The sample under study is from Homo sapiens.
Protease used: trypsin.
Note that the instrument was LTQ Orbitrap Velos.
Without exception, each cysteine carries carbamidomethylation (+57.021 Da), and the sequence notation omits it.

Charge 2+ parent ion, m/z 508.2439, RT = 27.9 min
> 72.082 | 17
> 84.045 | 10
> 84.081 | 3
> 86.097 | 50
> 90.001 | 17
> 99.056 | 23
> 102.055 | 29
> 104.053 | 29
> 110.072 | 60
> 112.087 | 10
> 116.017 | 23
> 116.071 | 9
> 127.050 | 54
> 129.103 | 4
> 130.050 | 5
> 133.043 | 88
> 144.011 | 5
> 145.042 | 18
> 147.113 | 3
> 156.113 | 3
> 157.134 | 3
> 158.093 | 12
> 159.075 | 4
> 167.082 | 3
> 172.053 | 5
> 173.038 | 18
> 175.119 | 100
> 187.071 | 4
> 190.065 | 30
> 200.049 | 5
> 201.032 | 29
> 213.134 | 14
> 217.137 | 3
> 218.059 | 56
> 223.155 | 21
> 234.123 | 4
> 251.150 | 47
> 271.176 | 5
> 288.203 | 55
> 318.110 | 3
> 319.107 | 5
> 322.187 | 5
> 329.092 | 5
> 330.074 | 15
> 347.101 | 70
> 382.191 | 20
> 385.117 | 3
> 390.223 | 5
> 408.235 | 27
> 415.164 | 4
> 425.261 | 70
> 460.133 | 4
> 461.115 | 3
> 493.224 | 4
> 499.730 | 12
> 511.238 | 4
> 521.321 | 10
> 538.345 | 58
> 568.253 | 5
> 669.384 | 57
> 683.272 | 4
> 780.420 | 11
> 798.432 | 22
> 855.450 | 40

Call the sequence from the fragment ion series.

Precursor m/z 508.2439, charge 2+, neutral mass 1014.473 Da.

y ladder (C-terminus first), start = water + proton (19.018):
y1 175.119: +156.101 = R
y2 288.203: +113.084 = L/I
y3 425.261: +137.058 = H
y4 538.345: +113.084 = L/I
y5 669.384: +131.039 = M
y6 798.432: +129.048 = E
y7 855.450: +57.018 = G
Delta (MH+ - last y): 160.03 = C(+57.02)

b ladder from the N-terminus, baseline proton = 1.007:
b2 218.059: +217.052 = a gap that fits C(+57.02) + G (order open)
b3 347.101: +129.042 = E

The matched peptide is CGEMLHIR, calculated mass 1014.474 Da. Caveat: nothing in these steps tells L from I.

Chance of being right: 0.99
Explained peaks: 84.045 is immonium E-H2O, 86.097 is immonium L/I, 102.055 is immonium E, 104.053 is immonium M, 110.072 is immonium H, 112.087 is immonium R-NH3, 133.043 is a1, 158.093 is y1-NH3, 159.075 is int. GE-CO, 175.119 is y1, 187.071 is int. GE, 190.065 is a2, 200.049 is b2-H2O, 218.059 is b2, 223.155 is int. LH-CO, 251.150 is int. LH, 271.176 is y2-NH3, 288.203 is y2, 318.110 is int. GEM, 319.107 is a3, 329.092 is b3-H2O, 347.101 is b3, 382.191 is int. MLH, 408.235 is y3-NH3, 425.261 is y3, 460.133 is b4-H2O, 499.730 is precursor-NH3++, 521.321 is y4-NH3, 538.345 is y4, 669.384 is y5, 780.420 is y6-H2O, 798.432 is y6, 855.450 is y7